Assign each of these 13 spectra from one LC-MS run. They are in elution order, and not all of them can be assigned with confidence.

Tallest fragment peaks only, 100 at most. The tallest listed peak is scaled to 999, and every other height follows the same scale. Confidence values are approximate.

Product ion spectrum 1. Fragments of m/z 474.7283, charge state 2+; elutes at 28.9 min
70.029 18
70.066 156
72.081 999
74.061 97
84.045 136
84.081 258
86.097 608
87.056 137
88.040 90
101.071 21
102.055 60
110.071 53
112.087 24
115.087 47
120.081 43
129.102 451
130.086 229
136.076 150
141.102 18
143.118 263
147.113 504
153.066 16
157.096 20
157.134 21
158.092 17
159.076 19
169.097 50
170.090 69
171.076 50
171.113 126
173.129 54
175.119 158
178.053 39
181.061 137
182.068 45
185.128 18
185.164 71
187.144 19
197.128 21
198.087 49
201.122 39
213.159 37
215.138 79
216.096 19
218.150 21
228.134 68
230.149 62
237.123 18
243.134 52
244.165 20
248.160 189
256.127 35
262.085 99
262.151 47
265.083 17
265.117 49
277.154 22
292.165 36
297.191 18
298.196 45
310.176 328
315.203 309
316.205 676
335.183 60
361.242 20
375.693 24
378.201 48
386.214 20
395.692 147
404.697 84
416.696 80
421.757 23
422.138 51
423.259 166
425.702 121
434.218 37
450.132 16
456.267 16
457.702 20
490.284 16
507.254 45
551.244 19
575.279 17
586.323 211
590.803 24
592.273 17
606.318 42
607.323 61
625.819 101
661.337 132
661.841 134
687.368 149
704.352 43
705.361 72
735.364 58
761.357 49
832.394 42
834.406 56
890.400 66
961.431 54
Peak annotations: 74.06 -> immonium T, 84.08 -> immonium K-NH3, 86.10 -> immonium L/I, 87.06 -> a1, 129.10 -> y1-H2O, 130.09 -> y1-NH3, 136.08 -> immonium Y, 147.11 -> y1, 198.09 -> b2-CH4SO, 262.09 -> b2, 292.17 -> y2-H2O, 310.18 -> y2, 335.18 -> y5-H2O++, 378.20 -> int TYL, 423.26 -> y3, 575.28 -> b5-CH4SO, 586.32 -> y4, 687.37 -> y5, 834.41 -> y6
Peptide matches: {"NM(+15.99)TYLYK": "high"}
Molecular formula: C43H65N9O13S | Monoisotopic mass: 947.4423 Da | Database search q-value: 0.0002 | Protein's organism: Amycolatopsis mediterranei

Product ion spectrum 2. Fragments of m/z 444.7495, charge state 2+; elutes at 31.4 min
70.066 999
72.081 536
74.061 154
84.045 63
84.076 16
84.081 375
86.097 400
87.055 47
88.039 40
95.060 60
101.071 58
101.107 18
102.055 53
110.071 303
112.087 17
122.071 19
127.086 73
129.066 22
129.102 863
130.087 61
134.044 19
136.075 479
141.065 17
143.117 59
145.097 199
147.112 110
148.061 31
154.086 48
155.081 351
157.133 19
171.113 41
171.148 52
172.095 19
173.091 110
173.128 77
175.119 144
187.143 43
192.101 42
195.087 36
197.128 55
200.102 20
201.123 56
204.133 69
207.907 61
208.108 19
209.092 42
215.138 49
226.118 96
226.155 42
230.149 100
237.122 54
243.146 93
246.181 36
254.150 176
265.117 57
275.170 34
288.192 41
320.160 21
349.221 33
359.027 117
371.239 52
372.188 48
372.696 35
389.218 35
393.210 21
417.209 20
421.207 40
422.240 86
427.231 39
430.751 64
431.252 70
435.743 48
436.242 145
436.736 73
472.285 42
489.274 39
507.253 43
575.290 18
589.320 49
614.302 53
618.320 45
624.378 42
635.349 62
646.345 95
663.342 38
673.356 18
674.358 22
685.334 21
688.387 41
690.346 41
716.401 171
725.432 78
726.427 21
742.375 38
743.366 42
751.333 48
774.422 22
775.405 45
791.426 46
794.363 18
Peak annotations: 72.08 -> immonium V, 74.06 -> a1, 84.05 -> immonium Q-NH3, 86.10 -> immonium L/I, 101.07 -> immonium Q, 112.09 -> immonium R-NH3, 145.10 -> a2, 155.08 -> b2-H2O, 173.09 -> b2, 175.12 -> y1, 435.74 -> parent-H2O++, 436.24 -> parent-NH3++, 489.27 -> y4, 716.40 -> y7
Peptide matches: {"TAGGLSVQR": "medium"}

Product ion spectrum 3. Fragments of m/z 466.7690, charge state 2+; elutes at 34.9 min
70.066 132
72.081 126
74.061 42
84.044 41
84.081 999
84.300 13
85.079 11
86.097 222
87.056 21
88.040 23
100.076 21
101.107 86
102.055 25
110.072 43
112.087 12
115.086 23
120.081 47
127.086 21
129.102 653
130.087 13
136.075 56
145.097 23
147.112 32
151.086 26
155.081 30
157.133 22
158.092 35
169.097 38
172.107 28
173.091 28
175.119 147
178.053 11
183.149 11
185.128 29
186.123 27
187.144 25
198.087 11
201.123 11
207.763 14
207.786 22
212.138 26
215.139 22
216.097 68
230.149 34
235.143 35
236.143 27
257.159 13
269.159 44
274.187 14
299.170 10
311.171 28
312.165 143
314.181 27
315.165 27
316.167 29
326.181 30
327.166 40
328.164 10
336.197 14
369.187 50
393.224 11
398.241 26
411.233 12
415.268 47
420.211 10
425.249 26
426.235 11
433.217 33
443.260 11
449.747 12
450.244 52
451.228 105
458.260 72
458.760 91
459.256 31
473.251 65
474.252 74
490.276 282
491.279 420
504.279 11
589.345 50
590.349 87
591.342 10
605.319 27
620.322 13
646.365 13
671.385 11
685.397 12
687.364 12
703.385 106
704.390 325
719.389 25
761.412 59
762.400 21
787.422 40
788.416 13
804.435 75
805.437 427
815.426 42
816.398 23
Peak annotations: 70.07 -> immonium P, 72.08 -> immonium V, 74.06 -> immonium T, 84.08 -> immonium K-NH3, 87.06 -> immonium N, 101.11 -> a1, 112.09 -> immonium R-NH3, 120.08 -> immonium F, 158.09 -> y1-NH3, 175.12 -> y1, 212.14 -> b2-H2O, 230.15 -> b2, 311.17 -> int NVP, 315.17 -> int TNV, 316.17 -> int PAF, 326.18 -> b3-H2O, 327.17 -> b3-NH3, 393.22 -> y3, 415.27 -> a4, 425.25 -> b4-H2O, 426.24 -> b4-NH3, 443.26 -> b4, 458.26 -> parent-NH3++, 473.25 -> y4-NH3, 490.28 -> y4, 589.35 -> y5, 703.39 -> y6, 804.44 -> y7
Peptide matches: {"KTNVPAFR": "high"}
Molecular formula: C42H69N13O11 | Monoisotopic mass: 931.5240 Da | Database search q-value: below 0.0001

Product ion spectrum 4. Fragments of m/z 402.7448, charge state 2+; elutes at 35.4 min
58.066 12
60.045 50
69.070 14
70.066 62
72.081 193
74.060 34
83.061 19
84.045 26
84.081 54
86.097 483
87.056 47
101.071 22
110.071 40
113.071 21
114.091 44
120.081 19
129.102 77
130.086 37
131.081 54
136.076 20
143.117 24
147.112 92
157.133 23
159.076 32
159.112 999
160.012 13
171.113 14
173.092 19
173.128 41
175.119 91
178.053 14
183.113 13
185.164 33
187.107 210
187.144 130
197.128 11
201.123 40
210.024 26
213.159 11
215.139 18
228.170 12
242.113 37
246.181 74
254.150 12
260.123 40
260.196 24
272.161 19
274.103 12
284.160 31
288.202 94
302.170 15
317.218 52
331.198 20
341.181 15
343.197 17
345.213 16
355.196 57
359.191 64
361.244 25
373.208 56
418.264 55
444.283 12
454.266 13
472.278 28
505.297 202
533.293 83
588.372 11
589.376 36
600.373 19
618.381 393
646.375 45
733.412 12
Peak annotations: 60.05 -> a1, 72.08 -> immonium V, 74.06 -> immonium T, 84.08 -> immonium K-NH3, 86.10 -> immonium L/I, 129.10 -> y1-H2O, 130.09 -> y1-NH3, 143.12 -> int AV-CO, 147.11 -> y1, 159.11 -> a2, 171.11 -> int AV, 173.09 -> int TA, 185.16 -> int VI-CO, 187.11 -> b2, 201.12 -> y4-NH3++, 213.16 -> int VI, 228.17 -> y2-H2O, 242.11 -> int STA-H2O, 246.18 -> y2, 254.15 -> int TAV-H2O, 260.12 -> int STA, 272.16 -> int TAV, 284.16 -> int IST-H2O, 302.17 -> int IST, 317.22 -> y3, 359.19 -> int STAV, 373.21 -> int ISTA, 418.26 -> y4, 505.30 -> y5, 600.37 -> y6-H2O, 618.38 -> y6
Peptide matches: {"SVISTAVK": "high"}
Molecular formula: C35H65N9O12 | Monoisotopic mass: 803.4753 Da | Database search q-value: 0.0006 | Protein's organism: Amycolatopsis mediterranei

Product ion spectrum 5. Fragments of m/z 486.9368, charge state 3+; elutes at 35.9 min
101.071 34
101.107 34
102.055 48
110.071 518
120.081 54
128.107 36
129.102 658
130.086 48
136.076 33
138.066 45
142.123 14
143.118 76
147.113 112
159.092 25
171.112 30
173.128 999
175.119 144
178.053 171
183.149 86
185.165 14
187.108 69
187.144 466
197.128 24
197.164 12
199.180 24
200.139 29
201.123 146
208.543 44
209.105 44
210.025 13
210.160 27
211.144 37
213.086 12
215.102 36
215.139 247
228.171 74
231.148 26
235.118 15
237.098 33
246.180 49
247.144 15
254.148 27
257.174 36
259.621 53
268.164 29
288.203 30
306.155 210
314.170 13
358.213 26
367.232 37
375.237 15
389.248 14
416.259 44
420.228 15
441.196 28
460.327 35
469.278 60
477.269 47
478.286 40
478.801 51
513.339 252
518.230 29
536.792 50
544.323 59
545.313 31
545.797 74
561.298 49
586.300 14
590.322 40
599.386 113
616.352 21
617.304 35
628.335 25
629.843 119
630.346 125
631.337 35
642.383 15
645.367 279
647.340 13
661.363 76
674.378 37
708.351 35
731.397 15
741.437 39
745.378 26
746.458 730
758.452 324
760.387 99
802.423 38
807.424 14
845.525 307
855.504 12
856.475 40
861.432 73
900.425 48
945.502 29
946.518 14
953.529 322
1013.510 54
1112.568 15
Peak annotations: 101.11 -> immonium K, 102.06 -> immonium E, 110.07 -> immonium H, 129.10 -> y1-H2O, 130.09 -> y1-NH3, 147.11 -> y1, 173.13 -> a2, 201.12 -> b2, 228.17 -> y2-H2O, 246.18 -> y2, 257.17 -> y5++, 268.16 -> int PGL, 306.16 -> int PAH, 367.23 -> int PGLV, 420.23 -> y8-NH3++, 441.20 -> int PDVE, 477.27 -> y9++, 513.34 -> y5, 536.79 -> y10-H2O++, 545.80 -> y10++, 617.30 -> int PAHPDV, 629.84 -> y12++, 630.35 -> y12++ 13C, 642.38 -> y6, 856.48 -> y8, 953.53 -> y9
Peptide matches: {"SLPAHPDVEPGLVK": "high"}
Molecular formula: C66H107N17O20 | Monoisotopic mass: 1457.7878 Da | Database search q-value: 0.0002 | Protein's organism: Amycolatopsis mediterranei
Likely interfering peptide: TLITQQLR, charge 2, m/z 486.80; its peaks: 175.12 -> y1, 215.14 -> b2, 288.20 -> y2, 416.26 -> y3, 544.32 -> y4, 645.37 -> y5, 758.45 -> y6

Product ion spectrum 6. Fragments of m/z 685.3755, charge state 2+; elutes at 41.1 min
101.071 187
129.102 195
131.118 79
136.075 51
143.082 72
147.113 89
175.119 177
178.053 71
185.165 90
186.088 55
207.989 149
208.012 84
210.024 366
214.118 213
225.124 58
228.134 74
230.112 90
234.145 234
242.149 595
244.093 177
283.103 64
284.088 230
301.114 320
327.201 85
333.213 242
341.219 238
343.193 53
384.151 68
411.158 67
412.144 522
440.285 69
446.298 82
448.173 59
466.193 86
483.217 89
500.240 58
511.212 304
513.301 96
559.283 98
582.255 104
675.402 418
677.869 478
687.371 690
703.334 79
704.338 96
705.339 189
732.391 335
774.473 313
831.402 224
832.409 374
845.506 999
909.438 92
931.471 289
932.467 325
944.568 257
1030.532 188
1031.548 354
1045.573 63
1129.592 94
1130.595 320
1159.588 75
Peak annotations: 101.07 -> immonium Q, 175.12 -> y1, 225.12 -> b2-NH3, 242.15 -> b2, 341.22 -> b3, 440.29 -> b4, 703.33 -> y7, 831.40 -> y9
Peptide matches: {"IQVVVGAPGETGSR": "fairly high"}
Molecular formula: C58H100N18O20 | Monoisotopic mass: 1368.7361 Da | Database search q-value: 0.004 | Protein's organism: Amycolatopsis mediterranei

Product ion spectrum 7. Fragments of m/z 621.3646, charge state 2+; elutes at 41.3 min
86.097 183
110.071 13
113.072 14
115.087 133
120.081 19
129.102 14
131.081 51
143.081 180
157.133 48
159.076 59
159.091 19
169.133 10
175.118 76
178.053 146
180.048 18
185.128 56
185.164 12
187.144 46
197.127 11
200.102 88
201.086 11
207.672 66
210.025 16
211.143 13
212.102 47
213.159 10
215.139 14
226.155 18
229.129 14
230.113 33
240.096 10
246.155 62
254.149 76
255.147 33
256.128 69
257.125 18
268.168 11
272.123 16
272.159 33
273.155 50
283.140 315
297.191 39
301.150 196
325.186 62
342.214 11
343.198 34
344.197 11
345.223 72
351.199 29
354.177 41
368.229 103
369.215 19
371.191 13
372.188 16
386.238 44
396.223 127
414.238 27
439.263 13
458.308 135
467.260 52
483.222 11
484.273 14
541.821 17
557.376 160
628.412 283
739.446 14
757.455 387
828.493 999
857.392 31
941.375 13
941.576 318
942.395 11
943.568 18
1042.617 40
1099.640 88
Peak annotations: 86.10 -> immonium L/I, 115.09 -> a2, 131.08 -> int GT-CO, 143.08 -> b2, 157.13 -> int IA-CO, 159.08 -> int GT, 175.12 -> y1, 185.13 -> int IA, 185.16 -> int VI-CO, 187.14 -> int TI-CO, 197.13 -> int TI-H2O, 200.10 -> b3, 201.09 -> int AE, 212.10 -> int AGT-H2O, 213.16 -> int VI, 215.14 -> int TI, 229.13 -> y2-NH3, 230.11 -> int AGT, 246.16 -> y2, 254.15 -> int GTI-H2O, 272.12 -> int AEA, 272.16 -> int GTI, 273.16 -> a4, 283.14 -> b4-H2O, 301.15 -> b4, 343.20 -> int AGTI, 345.22 -> y3, 371.19 -> int AEAV, 386.24 -> a5, 396.22 -> b5-H2O, 414.24 -> b5, 458.31 -> y4, 467.26 -> b6-H2O, 557.38 -> y5, 628.41 -> y6, 739.45 -> y7-H2O, 757.46 -> y7, 828.49 -> y8, 941.58 -> y9, 1042.62 -> y10, 1099.64 -> y11
Peptide matches: {"AAGTIAEAVIVAR": "high"}
Molecular formula: C54H96N16O17 | Monoisotopic mass: 1240.7139 Da | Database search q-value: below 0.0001 | Protein's organism: Amycolatopsis mediterranei

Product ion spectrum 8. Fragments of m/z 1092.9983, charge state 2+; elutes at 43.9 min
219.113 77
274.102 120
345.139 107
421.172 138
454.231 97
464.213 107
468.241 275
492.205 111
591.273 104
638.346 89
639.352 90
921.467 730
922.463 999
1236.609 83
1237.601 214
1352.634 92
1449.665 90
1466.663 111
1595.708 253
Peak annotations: 219.11 -> b2, 274.10 -> int SDA, 421.17 -> b4, 454.23 -> int PADAV, 464.21 -> a5, 468.24 -> y4, 492.21 -> b5, 591.27 -> b6, 638.35 -> y6, 921.47 -> y9, 1236.61 -> y12
Peptide matches: {"AFSDAVENDTDVPADAVSAYK": "fairly high"}
Molecular formula: C94H141N23O37 | Monoisotopic mass: 2183.9859 Da | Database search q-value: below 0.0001 | Protein's organism: Amycolatopsis mediterranei

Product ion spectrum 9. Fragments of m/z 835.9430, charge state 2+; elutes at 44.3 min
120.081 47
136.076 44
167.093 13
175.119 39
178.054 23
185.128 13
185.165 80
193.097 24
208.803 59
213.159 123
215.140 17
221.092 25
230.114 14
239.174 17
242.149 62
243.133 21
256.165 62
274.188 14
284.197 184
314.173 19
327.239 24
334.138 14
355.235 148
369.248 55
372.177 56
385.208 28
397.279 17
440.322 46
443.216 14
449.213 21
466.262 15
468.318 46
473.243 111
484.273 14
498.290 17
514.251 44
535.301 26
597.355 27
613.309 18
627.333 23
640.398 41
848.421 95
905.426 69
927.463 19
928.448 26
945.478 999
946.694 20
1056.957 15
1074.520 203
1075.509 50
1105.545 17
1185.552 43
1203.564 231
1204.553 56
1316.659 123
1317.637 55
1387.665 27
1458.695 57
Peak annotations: 120.08 -> immonium F, 175.12 -> y1, 185.13 -> int AL, 185.17 -> a2, 213.16 -> b2, 215.14 -> int LE-CO, 242.15 -> int VAA, 243.13 -> int LE, 256.17 -> int AAL, 274.19 -> y2, 284.20 -> b3, 314.17 -> int ALE, 327.24 -> a4, 355.24 -> b4, 372.18 -> int LEE, 385.21 -> int AALE, 440.32 -> a5, 443.22 -> int ALEE, 468.32 -> b5, 473.24 -> y8++, 535.30 -> y4, 597.36 -> b6, 848.42 -> y7, 927.46 -> y8-H2O, 928.45 -> y8-NH3, 945.48 -> y8, 1074.52 -> y9, 1185.55 -> y10-H2O, 1203.56 -> y10, 1316.66 -> y11, 1387.67 -> y12, 1458.70 -> y13
Peptide matches: {"LVAALEEPPSENFVR": "high"}
Molecular formula: C75H119N19O24 | Monoisotopic mass: 1669.8675 Da | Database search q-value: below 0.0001 | Protein's organism: Amycolatopsis mediterranei

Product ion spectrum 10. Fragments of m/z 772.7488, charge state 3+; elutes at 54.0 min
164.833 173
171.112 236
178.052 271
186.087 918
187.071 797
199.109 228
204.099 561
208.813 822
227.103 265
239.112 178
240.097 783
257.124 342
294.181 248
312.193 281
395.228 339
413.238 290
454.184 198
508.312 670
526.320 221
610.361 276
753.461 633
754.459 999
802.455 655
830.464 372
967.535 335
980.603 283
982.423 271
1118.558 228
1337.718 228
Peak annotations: 171.11 -> a2, 186.09 -> y2-H2O, 187.07 -> y2-NH3, 199.11 -> b2, 204.10 -> y2, 294.18 -> b3-H2O, 312.19 -> b3, 395.23 -> b4-H2O, 413.24 -> b4, 508.31 -> b5-H2O, 526.32 -> b5
Peptide matches: {"TPLTITLPEAVAEHIAAQQQQG": "low"}

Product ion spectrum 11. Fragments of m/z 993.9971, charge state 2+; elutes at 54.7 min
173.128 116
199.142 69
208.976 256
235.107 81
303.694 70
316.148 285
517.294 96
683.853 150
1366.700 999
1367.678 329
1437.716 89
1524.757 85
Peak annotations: 173.13 -> a2, 235.11 -> int FS, 316.15 -> b3, 517.29 -> y5, 683.85 -> y12++, 1366.70 -> y12, 1437.72 -> y13, 1524.76 -> y14
Peptide matches: {"TVDFSAPYNYQALGIEAK": "fairly high"}
Molecular formula: C91H135N21O29 | Monoisotopic mass: 1985.9735 Da | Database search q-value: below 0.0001 | Protein's organism: Amycolatopsis mediterranei

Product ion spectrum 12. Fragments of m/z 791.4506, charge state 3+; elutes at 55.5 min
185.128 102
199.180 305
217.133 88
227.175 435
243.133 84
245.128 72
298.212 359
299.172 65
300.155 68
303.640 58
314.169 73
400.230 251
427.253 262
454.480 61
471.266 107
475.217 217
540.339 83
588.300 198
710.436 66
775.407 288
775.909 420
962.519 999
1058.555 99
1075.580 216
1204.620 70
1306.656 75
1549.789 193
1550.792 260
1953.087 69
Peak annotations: 185.13 -> int LA, 199.18 -> a2, 217.13 -> int PF-CO, 227.18 -> b2, 243.13 -> int LE, 245.13 -> int PF, 298.21 -> b3, 300.16 -> int ELG, 314.17 -> int ALE, 400.23 -> y3, 427.25 -> int LALE, 471.27 -> y4, 475.22 -> int PFTE, 540.34 -> b5, 588.30 -> int PFTEL, 710.44 -> b7, 775.41 -> y14++, 775.91 -> y14++ 13C, 962.52 -> y9, 1058.56 -> y10-NH3, 1075.58 -> y10, 1204.62 -> y11, 1549.79 -> y14, 1550.79 -> y14 13C
Peptide matches: {"ILALELGLPFTELPGSHLAPQR": "fairly high"}
Molecular formula: C110H178N28O30 | Monoisotopic mass: 2371.3264 Da | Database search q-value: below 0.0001 | Protein's organism: Amycolatopsis mediterranei

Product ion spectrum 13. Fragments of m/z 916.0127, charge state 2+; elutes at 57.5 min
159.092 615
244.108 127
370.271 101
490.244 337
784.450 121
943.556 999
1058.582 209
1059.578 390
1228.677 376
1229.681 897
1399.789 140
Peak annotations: 159.09 -> immonium W, 244.11 -> int WG, 490.24 -> b4, 943.56 -> y9, 1058.58 -> y10, 1228.68 -> y12
Peptide matches: {"VFWGIGIDPSIVTASLR": "fairly high"}
Molecular formula: C86H135N21O23 | Monoisotopic mass: 1830.0040 Da | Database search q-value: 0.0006 | Protein's organism: Amycolatopsis mediterranei

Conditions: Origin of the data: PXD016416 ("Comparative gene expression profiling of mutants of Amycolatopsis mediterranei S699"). The sample is from Amycolatopsis mediterranei S699. Experimental condition: material: cells. Digestion of the proteins employed trypsin. The instrument in this experiment was Q Exactive.